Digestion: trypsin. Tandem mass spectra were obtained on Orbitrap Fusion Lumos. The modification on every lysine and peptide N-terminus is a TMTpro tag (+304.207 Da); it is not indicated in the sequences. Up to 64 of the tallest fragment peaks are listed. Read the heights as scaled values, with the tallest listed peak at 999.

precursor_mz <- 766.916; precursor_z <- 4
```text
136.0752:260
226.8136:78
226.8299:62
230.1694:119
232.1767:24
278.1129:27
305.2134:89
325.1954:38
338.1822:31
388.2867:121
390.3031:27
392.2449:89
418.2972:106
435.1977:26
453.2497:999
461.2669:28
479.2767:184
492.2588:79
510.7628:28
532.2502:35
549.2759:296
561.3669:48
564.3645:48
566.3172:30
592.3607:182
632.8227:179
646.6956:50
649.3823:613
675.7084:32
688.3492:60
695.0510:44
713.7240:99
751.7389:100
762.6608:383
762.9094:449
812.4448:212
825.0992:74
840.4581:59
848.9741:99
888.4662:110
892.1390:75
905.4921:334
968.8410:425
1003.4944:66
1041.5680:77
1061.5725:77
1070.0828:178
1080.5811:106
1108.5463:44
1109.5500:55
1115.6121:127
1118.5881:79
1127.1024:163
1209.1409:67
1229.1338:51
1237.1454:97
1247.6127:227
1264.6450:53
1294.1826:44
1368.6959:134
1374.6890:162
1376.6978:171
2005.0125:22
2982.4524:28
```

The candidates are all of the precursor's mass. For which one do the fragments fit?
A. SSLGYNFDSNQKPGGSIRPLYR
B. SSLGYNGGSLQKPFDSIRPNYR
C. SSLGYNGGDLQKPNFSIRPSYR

Select B (SSLGYNGGSLQKPFDSIRPNYR).

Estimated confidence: 99%
Fragment annotation: imm Y (136.0752), internal-YN (278.1129), whole tag (305.2134), y2 (338.1822), b1 (392.2449), y3-NH3 (435.1977), y7++ (453.2497), b2-H2O (461.2669), b2 (479.2767), y8++ (510.7628), y4-NH3 (532.2502), y4 (549.2759), internal-QK (561.3669), a3 (564.3645), y11+++ (566.3172), b3 (592.3607), y10++ (632.8227), y13+++ (646.6956), b4 (649.3823), y14+++ (675.7084), y5-NH3 (688.3492), y16+++ (713.7240), y17+++ (751.7389), precursor-NH3++++ (762.6608), precursor-NH3++++ iso1 (762.9094), b5 (812.4448), y19+++ (825.0992), y11-NH3++ (840.4581), y11++ (848.9741), y7-NH3 (888.4662), y7 (905.4921), y8-NH3 (1003.4944), y15++ (1041.5680), y16-NH3++ (1061.5725), y16++ (1070.0828), b15++ (1080.5811), b9-H2O (1109.5500), y17-NH3++ (1118.5881), y17++ (1127.1024), y19++ (1237.1454), y10-NH3 (1247.6127), y10 (1264.6450), b11 (1368.6959)